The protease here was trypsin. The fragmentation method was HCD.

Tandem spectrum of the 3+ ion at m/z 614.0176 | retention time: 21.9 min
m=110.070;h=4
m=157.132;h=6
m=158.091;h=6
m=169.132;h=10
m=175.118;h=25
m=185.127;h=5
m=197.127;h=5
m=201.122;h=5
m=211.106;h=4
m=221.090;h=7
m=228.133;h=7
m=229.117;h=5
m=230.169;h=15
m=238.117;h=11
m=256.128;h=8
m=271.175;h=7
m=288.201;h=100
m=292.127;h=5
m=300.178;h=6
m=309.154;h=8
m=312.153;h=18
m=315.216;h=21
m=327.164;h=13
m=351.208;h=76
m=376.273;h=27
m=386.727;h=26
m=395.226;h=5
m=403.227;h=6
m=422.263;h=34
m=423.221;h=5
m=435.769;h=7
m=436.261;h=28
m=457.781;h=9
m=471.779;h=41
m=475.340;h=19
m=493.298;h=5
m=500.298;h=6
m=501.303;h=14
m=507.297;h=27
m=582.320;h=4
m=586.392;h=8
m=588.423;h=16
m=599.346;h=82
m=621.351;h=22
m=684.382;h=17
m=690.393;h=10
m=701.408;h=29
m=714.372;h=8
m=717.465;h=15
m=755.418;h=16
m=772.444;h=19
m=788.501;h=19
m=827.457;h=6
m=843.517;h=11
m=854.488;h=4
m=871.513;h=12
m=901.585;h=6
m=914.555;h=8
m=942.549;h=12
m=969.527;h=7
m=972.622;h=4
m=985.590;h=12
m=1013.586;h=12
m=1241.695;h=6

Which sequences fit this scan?
(tmt)-RISDAVAALDPVDLR
Certainty: near certain, 99%

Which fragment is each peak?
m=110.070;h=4 ?
m=157.132;h=6 AL-CO internal
m=158.091;h=6 y1-NH3
m=169.132;h=10 PV-CO internal
m=175.118;h=25 y1
m=185.127;h=5 AL internal
m=197.127;h=5 PV internal
m=201.122;h=5 IS internal
m=211.106;h=4 ?
m=221.090;h=7 ?
m=228.133;h=7 ?
m=229.117;h=5 LD internal
m=230.169;h=15 intact tag
m=238.117;h=11 ?
m=256.128;h=8 ?
m=271.175;h=7 y2-NH3
m=288.201;h=100 y2
m=292.127;h=5 ?
m=300.178;h=6 y5++
m=309.154;h=8 ?
m=312.153;h=18 DPV internal
m=315.216;h=21 ?
m=327.164;h=13 ?
m=351.208;h=76 b4++
m=376.273;h=27 ?
m=386.727;h=26 b5++
m=395.226;h=5 ?
m=403.227;h=6 y3
m=422.263;h=34 ?
m=423.221;h=5 ?
m=435.769;h=7 ?
m=436.261;h=28 b6++
m=457.781;h=9 ?
m=471.779;h=41 b7++
m=475.340;h=19 ?
m=493.298;h=5 ?
m=500.298;h=6 ?
m=501.303;h=14 ?
m=507.297;h=27 b8++
m=582.320;h=4 y5-NH3
m=586.392;h=8 ?
m=588.423;h=16 ?
m=599.346;h=82 y5
m=621.351;h=22 b10++
m=684.382;h=17 b4-NH3
m=690.393;h=10 ?
m=701.408;h=29 b4
m=714.372;h=8 y6
m=717.465;h=15 ?
m=755.418;h=16 b5-NH3
m=772.444;h=19 b5
m=788.501;h=19 ?
m=827.457;h=6 y7
m=843.517;h=11 a6
m=854.488;h=4 b6-NH3
m=871.513;h=12 b6
m=901.585;h=6 ?
m=914.555;h=8 a7
m=942.549;h=12 b7
m=969.527;h=7 y9
m=972.622;h=4 ?
m=985.590;h=12 a8
m=1013.586;h=12 b8
m=1241.695;h=6 b10

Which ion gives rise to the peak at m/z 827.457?
You are looking at y7 at m/z 827.457, which corresponds to the last 7 residues (LDPVDLR), charge 1+.